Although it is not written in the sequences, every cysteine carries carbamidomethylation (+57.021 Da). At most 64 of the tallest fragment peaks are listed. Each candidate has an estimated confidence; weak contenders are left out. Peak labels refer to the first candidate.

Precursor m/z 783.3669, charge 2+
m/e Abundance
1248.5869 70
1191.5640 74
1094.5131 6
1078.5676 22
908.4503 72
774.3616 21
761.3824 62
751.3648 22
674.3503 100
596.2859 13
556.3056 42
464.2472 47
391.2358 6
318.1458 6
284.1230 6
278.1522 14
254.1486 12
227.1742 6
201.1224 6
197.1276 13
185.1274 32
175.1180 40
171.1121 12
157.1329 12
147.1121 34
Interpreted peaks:
* 147.1121 = y1 +K
* 278.1522 = y2 +M
* 391.2358 = y3 +L
* 674.3503 = y6 +PGE
* 761.3824 = y7 +S
* 908.4503 = y8 +F
* 1094.5131 = y10 +GE
* 1191.5640 = y11 +P
* 596.2859 = y11^2+
* 1248.5869 = y12 +G
* 171.1121 = b2 +IG
* 318.1458 = b3 +M[+15.9949]
* 254.1486 = b3-CH4SO
* 751.3648 = precursor-CH4SO^2+
* 774.3616 = precursor-H2O^2+
* 284.1230 = PGE internal
Ranking:
* IGM[+15.9949]GPGEFSPGELMK (fairly high, 90%)
Calculated monoisotopic mass: 1564.7266 Da | Precursor mass error: -4.7 ppm | Measured neutral mass: 1564.719 Da

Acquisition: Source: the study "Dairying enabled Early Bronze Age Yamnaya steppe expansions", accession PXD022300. Sample details: organism: Homo sapiens; material: dental calculus (ancient). enzyme=trypsin. Spectra from Q Exactive HF.